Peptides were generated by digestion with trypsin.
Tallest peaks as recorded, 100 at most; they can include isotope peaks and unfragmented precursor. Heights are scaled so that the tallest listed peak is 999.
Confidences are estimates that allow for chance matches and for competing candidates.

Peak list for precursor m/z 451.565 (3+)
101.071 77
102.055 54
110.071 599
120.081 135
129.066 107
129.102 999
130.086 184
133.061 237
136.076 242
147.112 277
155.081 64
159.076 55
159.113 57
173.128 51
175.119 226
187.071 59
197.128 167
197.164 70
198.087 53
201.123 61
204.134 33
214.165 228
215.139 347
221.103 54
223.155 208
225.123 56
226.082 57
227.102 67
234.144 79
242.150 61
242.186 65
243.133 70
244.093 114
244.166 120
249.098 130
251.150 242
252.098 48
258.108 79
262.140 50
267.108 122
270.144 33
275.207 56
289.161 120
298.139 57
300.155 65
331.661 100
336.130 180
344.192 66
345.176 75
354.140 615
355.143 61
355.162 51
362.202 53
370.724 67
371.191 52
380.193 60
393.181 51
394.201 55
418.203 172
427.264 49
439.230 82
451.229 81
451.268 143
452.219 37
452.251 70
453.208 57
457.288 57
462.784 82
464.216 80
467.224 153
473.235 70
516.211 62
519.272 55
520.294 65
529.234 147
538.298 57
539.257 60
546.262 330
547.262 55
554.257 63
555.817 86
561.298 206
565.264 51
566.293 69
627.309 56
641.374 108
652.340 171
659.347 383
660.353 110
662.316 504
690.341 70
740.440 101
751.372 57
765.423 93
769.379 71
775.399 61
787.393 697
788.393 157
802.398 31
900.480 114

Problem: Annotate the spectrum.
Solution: 129.102 -> y1-H2O | 787.393 -> y7 | 354.140 -> internal SEH | 110.071 -> Imm-H | 147.112 -> y1 | 561.298 -> y5 | 130.086 -> y1-NH3 | 336.130 -> internal SEH-H2O | 788.393 -> y7 isotope | 467.224 -> internal SEHL | 900.480 -> y8 | 234.144 -> y2 | 101.071 -> Imm-Q | 345.176 -> y3-NH3 | 769.379 -> y7-H2O | 473.235 -> y4-NH3 | 690.341 -> y6 | 566.293 -> b5 | 344.192 -> y3-H2O | 554.257 -> internal PEAQQ | 355.143 -> internal SEH isotope | 380.193 -> internal EHL | 453.208 -> b4 | 538.298 -> a5 | 298.139 -> b3-H2O | 159.113 -> a2 | 627.309 -> y11^2+ | 519.272 -> y9^2+ | 394.201 -> y7^2+ | 102.055 -> Imm-E | 362.202 -> y3

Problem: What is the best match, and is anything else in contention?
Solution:
1) VSEHLPEAQQSK [99%]

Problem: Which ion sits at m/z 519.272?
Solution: The ion y9^2+ gives the peak at m/z 519.272; it corresponds to the last 9 residues (HLPEAQQSK), charge 2+.